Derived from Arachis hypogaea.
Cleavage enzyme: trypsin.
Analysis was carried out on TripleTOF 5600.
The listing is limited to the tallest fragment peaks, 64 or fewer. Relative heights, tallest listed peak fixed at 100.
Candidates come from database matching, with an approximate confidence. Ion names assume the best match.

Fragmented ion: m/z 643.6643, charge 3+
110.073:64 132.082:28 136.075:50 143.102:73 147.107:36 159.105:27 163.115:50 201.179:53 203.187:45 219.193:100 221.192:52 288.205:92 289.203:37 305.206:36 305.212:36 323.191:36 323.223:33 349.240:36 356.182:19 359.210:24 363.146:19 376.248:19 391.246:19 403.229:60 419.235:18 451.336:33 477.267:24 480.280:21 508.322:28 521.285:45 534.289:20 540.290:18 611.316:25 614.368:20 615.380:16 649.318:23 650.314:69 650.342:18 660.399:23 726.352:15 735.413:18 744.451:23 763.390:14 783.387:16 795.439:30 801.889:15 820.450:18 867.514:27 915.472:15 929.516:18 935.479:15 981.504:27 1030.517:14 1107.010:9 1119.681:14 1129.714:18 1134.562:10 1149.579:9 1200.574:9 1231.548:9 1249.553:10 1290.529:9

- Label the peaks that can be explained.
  [(288.205, "y2"), (403.229, "y3"), (540.290, "y4"), (611.316, "y5"), (795.439, "y7"), (981.504, "y9"), (521.285, "b2"), (650.342, "b3"), (820.450, "b5"), (1134.562, "b8"), (1149.579, "y11-NH3"), (110.073, "immonium H"), (305.212, "whole tag")]

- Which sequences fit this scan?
  [+304.2054]-SEELGQGEAIAHN[+0.9840]LR (confidence 99%)

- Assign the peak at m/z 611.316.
  Ion: y5. m/z: 611.316. Corresponds to the last 5 residues (AHNLR), charge 1+.